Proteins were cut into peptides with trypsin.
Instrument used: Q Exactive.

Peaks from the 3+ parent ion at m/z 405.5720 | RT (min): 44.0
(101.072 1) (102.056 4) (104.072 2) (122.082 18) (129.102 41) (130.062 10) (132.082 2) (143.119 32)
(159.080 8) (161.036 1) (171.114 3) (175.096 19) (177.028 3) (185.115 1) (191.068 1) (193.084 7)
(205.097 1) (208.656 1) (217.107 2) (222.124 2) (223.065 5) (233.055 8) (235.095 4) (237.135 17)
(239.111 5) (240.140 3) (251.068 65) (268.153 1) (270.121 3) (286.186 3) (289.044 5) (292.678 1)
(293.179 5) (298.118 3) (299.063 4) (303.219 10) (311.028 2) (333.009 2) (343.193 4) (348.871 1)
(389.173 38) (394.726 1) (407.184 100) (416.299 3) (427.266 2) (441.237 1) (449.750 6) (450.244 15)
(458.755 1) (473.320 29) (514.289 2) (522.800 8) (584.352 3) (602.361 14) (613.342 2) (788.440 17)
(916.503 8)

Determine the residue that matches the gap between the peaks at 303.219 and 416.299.
Gap 113.080: leucine or isoleucine (L/I), residue mass 113.084.

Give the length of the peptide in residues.
Residue count: 10.

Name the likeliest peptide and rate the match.
GLKQWEGIKR 0.99

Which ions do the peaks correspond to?
143.119 a2
473.320 y4
788.440 y6
450.244 y7-NH3++
602.361 y5
303.219 y2
522.800 y8++
916.503 y7
449.750 y7-H2O++
102.056 imm(E)
286.186 y2-NH3
171.114 b2
416.299 y3
584.352 y5-H2O
427.266 b4
514.289 y8-NH3++
613.342 b5
292.678 y5-H2O++
348.871 y8+++
208.656 y3++
101.072 imm(Q)
394.726 y6++
458.755 y7++